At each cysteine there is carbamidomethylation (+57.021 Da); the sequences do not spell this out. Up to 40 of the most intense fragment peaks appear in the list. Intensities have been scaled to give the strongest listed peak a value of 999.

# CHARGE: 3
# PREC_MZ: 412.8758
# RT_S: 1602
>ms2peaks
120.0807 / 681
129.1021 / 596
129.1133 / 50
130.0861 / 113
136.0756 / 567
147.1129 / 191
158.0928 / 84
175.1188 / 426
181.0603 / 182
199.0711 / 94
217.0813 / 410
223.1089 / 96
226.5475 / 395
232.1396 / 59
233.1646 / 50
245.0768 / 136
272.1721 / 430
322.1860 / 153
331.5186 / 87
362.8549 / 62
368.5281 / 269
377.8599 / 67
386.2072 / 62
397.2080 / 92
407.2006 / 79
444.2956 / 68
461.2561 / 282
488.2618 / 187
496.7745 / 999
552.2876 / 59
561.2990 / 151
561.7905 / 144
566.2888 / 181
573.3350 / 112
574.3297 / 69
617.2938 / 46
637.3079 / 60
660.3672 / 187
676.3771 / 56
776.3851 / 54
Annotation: immonium F at 120.0807, immonium R at 129.1133, y1-17 at 158.0928, y1 at 175.1188, a2 at 217.0813, b2 at 245.0768, y2 at 322.1860, y7^3 at 331.5186, y5^2 at 397.2080, parent-17^3 at 407.2006, y6^2 at 461.2561, y7-17^2 at 488.2618, y7^2 at 496.7745, y8-18^2 at 552.2876, y8^2 at 561.2990, y4 at 637.3079, y5-17 at 776.3851
Plausible peptides:
1. DEAKREWFR (0.99)
Modified residues: none
Calculated mass: 1235.6047 Da
Explained intensity: 49%
Bonds covered: 7 of 8
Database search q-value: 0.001
Protein's organism: Fervidobacterium changbaicum
Precursor neutral mass: 1235.606 Da

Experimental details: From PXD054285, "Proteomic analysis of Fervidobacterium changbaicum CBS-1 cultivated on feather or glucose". The material is from Fervidobacterium changbaicum. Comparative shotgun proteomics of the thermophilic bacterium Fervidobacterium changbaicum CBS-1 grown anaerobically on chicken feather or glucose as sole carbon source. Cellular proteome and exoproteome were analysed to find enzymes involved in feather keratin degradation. Experimental condition: strain: CBS-1; genome: CP026721. Cleaved with trypsin. Acquisition was done on Orbitrap Exploris 480.